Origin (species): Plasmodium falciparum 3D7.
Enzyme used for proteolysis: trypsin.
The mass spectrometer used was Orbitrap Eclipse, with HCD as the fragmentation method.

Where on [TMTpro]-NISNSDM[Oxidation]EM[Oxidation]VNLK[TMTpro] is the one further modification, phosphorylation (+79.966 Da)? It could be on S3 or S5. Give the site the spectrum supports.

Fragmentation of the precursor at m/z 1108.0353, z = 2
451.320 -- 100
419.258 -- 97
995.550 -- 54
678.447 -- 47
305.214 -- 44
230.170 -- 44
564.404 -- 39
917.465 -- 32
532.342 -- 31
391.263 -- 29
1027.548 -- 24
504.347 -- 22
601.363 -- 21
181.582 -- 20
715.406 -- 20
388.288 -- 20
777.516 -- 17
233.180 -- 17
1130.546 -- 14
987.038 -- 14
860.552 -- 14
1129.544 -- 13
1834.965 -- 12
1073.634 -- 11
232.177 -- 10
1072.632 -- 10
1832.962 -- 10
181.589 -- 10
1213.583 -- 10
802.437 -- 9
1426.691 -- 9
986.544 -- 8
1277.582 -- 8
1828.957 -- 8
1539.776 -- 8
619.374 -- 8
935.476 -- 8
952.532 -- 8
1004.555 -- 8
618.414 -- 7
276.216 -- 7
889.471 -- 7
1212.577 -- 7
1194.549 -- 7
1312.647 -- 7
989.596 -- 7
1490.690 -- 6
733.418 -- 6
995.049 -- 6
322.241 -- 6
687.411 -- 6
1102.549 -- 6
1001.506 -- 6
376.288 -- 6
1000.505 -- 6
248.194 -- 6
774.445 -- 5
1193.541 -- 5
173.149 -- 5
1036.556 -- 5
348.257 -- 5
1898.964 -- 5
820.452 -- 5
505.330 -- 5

The site of modification is S5; the peptide is [TMTpro]-NISNS[Phospho]DM[Oxidation]EM[Oxidation]VNLK[TMTpro]. For b3 at 619.374 and b4 at 733.418, S5 gives a match and placement on S3 gives none.

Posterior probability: 98%
Ions assigned: y1 at 451.320, b1 at 419.258, y3 at 678.447, whole tag at 305.214, y2 at 564.404, b6-H3PO4 at 917.465, b2 at 532.342, a1 at 391.263, a2 at 504.347, b3-H2O at 601.363, b4-H2O at 715.406, y4 at 777.516, y5-CH4SO at 860.552, b5-H3PO4 at 802.437, b3 at 619.374, b8-H3PO4 13C at 1194.549, y6-CH4SO at 989.596, b4 at 733.418, b8-H3PO4 at 1193.541